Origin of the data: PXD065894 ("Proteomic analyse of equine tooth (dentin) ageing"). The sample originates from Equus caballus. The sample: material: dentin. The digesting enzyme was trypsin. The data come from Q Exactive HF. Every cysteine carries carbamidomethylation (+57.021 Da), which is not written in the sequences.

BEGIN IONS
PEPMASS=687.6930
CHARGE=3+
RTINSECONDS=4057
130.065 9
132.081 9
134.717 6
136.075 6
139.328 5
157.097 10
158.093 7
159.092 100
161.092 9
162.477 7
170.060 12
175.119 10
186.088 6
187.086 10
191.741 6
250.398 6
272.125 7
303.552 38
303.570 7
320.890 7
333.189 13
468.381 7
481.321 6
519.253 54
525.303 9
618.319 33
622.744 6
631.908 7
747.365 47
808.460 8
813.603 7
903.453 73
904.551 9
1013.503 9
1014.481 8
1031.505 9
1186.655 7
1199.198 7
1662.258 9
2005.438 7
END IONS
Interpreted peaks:
- 157.097: internal GV
- 158.093: y1-NH3
- 159.092: Imm-W
- 161.092: a2
- 175.119: y1
- 186.088: internal QG
- 272.125: b3-H2O
- 333.189: y3
- 519.253: y5
- 618.319: b7
- 747.365: y7
- 903.453: y9
- 1013.503: y10-H2O
- 1014.481: y10-NH3
- 1031.505: y10
Top hit: TSTASGLLLWQGVEVGEASR [0.90]
Theoretical neutral mass: 2060.0538 Da; Mass error: +1.6 ppm; Explained intensity: 65%; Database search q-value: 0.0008; Organism: Equus caballus